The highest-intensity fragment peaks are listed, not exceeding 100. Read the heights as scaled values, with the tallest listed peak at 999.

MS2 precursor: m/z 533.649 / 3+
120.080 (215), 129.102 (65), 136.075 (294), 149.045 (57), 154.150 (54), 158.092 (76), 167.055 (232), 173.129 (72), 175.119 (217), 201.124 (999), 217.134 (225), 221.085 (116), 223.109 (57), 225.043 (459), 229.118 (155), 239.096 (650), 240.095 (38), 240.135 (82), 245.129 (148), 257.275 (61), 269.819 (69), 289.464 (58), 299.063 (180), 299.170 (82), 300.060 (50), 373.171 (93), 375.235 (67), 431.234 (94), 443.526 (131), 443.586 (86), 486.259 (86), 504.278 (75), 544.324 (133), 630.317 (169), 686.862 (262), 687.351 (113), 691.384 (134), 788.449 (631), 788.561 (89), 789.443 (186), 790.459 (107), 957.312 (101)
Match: VTGVDLILPFLNAAR - highly likely, 90%
Modifications: none; Bonds covered: 6 of 14; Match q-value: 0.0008; Neutral mass: 1597.925 Da
Identified fragments: 120.080: imm. F, 158.092: y1-17, 173.129: a2, 175.119: y1, 201.124: b2, 240.135: b3-18, 299.170: internal LNA, 373.171: internal TGVD, 431.234: y4, 544.324: y5, 691.384: y6, 788.449: y7

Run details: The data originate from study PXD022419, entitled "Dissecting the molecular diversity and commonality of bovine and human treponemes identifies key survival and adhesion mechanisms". Experimental condition: material: cell pellet. The peptides come from proteins digested with trypsin. MS/MS acquired on Q Exactive.